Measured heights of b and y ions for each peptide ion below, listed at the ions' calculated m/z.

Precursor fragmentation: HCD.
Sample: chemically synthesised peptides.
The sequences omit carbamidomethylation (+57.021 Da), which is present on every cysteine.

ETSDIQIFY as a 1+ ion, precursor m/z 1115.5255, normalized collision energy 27
182.081=2 y1
231.098=5 b2
318.130=2 b3
329.150=16 y2
433.157=50 b4
442.234=2 y3
546.241=66 b5
570.292=16 y4
674.299=100 b6
683.376=1 y5
787.383=66 b7
934.452=13 b8

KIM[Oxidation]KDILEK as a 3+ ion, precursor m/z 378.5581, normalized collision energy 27
147.113=30 y1
276.155=15 y2
316.675=5 b5²⁺
373.217=100 b6²⁺
373.226=100 y6²⁺
389.239=27 y3
446.744=17 y7²⁺
494.281=4 b8²⁺
502.324=15 y4
503.286=26 y8²⁺
617.350=14 y5
632.344=5 b5
745.428=11 b6
745.445=11 y6

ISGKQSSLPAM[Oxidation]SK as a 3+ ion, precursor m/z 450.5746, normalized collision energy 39
147.113=12 y1
201.123=19 b2
226.612=1 y4²⁺
234.145=31 y2
257.653=1 b5²⁺
258.145=1 b3
275.139=53 y5²⁺
301.169=1 b6²⁺
331.681=1 y6²⁺
344.685=1 b7²⁺
381.180=36 y3
386.240=6 b4
452.217=34 y4
485.272=100 b10²⁺
514.298=7 b5
546.790=1 y10²⁺
549.270=91 y5
601.330=4 b6
618.816=1 y12²⁺
662.354=5 y6
688.362=11 b7
749.386=3 y7
801.446=1 b8
836.418=7 y8
964.477=2 y9

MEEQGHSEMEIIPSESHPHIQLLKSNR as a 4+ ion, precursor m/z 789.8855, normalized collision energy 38
175.119=40 y1
261.090=17 b2
376.194=13 y3
464.677=6 b8²⁺
504.289=17 y4
603.359=22 y10²⁺
617.373=15 y5
619.343=5 y16³⁺
671.889=6 y11²⁺
712.272=16 b6
715.405=8 y12²⁺
730.457=17 y6
799.304=14 b7
823.442=15 y14²⁺
858.516=25 y7
871.968=32 y15²⁺
928.346=27 b8
971.600=21 y8
1059.387=19 b9
1108.659=7 y9
1188.430=43 b10
1205.711=100 y10
1301.514=15 b11

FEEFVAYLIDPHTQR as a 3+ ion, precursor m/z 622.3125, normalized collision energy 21
175.119=1 y1
271.146=1 y4²⁺
277.118=70 b2
319.672=31 y5²⁺
377.186=11 y6²⁺
404.225=3 y3
406.161=26 b3
433.728=8 y7²⁺
490.270=16 y8²⁺
541.284=1 y4
553.229=14 b4
571.801=27 y9²⁺
607.320=63 y10²⁺
638.337=25 y5
652.298=10 b5
656.854=39 y11²⁺
723.335=8 b6
730.388=44 y12²⁺
753.364=17 y6
794.910=100 y13²⁺
859.431=11 y14²⁺
866.448=10 y7
886.398=5 b7
979.532=6 y8
999.482=4 b8
1112.566=3 b9
1142.595=2 y9
1213.632=2 y10
1227.593=2 b10

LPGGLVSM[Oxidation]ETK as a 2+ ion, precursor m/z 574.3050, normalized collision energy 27
147.113=6 y1
211.144=8 b2
248.160=5 y2
268.166=3 b3
325.187=5 b4
438.271=3 b5
517.763=100 y10²⁺
524.238=1 y4
537.340=1 b6
611.271=7 y5
710.339=9 y6
823.423=2 y7
880.444=4 y8
900.450=2 b9
937.466=16 y9
1034.519=4 y10

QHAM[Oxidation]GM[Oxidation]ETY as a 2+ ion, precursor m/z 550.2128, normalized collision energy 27
182.081=100 y1
283.129=71 y2
409.152=61 b7²⁺
459.676=57 b8²⁺
688.254=48 b6
817.297=45 b7
918.344=42 b8

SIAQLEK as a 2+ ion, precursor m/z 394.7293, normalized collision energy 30
147.113=75 y1
201.123=68 b2
294.671=8 y5²⁺
389.239=32 y3
400.219=8 b4
588.335=100 y5

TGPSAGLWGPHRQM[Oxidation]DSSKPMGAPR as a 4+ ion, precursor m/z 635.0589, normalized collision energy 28
159.076=25 b2
256.129=6 b3
314.665=24 y6²⁺
414.198=14 b5
465.745=9 y9²⁺
531.271=9 y5
570.944=11 y15³⁺
584.304=9 b7
589.951=32 y16³⁺
628.324=29 y6
651.977=48 y17³⁺
689.672=10 y18³⁺
708.679=100 y19³⁺
732.342=47 b21³⁺
732.358=47 y20³⁺
761.369=70 y21³⁺
793.720=50 y22³⁺
812.727=17 y23³⁺
955.452=12 b18²⁺

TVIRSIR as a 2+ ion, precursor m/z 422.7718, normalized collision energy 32
175.119=100 y1
201.123=73 b2
266.172=4 y4²⁺
279.174=1 b5²⁺
288.203=8 y2
314.207=21 b3
322.714=19 y5²⁺
372.248=15 y6²⁺
375.235=39 y3
470.309=16 b4
531.336=5 y4
557.341=27 b5
644.420=14 y5
670.425=29 b6